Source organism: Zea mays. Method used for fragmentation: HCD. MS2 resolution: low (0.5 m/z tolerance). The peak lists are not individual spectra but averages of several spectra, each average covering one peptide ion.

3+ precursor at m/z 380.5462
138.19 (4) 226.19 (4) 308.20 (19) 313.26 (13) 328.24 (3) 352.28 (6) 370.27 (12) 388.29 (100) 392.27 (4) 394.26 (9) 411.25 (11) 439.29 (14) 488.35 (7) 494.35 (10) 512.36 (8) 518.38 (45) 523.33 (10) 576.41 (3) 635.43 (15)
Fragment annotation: 388.29 [y4] | 439.29 [b4] | 313.26 [y3-H2O] | 370.27 [y4-H2O] | 308.20 [b3-H2O] | 635.43 [b6-H2O] | 488.35 [b10-H2O 2+] | 411.25 [a4]
Proposed peptide: MGHITIVGPSK
Estimated confidence: uncertain, 60%